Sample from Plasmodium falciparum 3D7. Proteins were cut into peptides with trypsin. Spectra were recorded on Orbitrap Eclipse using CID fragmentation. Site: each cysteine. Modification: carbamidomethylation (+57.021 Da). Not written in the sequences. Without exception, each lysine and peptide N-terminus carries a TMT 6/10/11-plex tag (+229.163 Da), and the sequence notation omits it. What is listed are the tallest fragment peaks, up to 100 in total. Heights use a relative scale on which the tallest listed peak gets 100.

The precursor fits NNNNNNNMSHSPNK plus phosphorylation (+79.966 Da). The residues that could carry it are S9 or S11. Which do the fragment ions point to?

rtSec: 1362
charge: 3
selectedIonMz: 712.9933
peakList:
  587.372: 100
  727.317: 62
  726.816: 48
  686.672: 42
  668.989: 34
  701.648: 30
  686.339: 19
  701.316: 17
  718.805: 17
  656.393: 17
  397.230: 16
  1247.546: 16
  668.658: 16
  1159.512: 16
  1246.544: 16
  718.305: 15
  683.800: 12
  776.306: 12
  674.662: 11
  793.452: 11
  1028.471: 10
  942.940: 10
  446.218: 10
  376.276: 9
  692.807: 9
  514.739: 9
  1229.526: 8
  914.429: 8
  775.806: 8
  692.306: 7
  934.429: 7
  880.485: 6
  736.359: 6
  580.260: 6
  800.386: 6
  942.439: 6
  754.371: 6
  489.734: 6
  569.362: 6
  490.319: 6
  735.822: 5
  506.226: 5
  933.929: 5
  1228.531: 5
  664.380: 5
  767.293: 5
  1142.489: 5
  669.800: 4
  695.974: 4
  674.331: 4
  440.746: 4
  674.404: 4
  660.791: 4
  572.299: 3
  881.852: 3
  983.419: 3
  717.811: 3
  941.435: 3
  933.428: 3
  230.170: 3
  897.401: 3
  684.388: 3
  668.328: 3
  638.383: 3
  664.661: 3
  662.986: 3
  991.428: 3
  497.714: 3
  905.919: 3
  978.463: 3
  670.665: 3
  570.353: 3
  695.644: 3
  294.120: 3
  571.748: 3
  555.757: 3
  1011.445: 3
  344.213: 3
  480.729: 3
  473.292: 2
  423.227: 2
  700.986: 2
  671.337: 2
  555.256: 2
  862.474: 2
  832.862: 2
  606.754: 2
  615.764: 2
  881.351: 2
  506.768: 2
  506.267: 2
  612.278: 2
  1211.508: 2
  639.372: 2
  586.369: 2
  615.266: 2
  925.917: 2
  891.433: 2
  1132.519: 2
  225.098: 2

S11 fits y5^2+ at 446.218, b10^2+ at 692.306 and b9 at 1246.544; the alternative, S9, fails to. The modification is on S11: NNNNNNNMSHS(+79.97)PNK.

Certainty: near certain
Fragment ions:
ion	m/z
internal-SH	225.098
whole tag	230.170
b1	344.213
y1	376.276
y5-H3PO4^2+	397.230
y6-H3PO4^2+	440.746
y5^2+	446.218
y2-NH3	473.292
y6-H2O^2+	480.729
y6^2+	489.734
y2	490.319
y7-H3PO4^2+	506.267
y7-H3PO4^2+ iso1	506.768
y7^2+	555.256
y7^2+ iso1	555.757
y3-H2O	569.362
b3	572.299
y3	587.372
y8^2+	612.278
y4-H3PO4	656.393
y9-NH3^2+	660.791
b4-H2O	668.328
b4	686.339
b10^2+	692.306
b10^2+ iso1	692.807
y10-NH3^2+	717.811
b11-H3PO4^2+	726.816
b11-H3PO4^2+ iso1	727.317
y4-H2O	736.359
y4	754.371
b11-NH3^2+	767.293
b11^2+	775.806
b11^2+ iso1	776.306
y5-H3PO4	793.452
b5	800.386
y6-H3PO4	880.485
b13^2+	881.351
b13^2+ iso1	881.852
y5	891.433
b6-NH3	897.401
b6	914.429
y6	978.463
b7-NH3	1011.445
b7	1028.471
b8-NH3	1142.489
b8	1159.512
b9-H2O	1228.531
b9-NH3	1229.526
b9	1246.544
b9 iso1	1247.546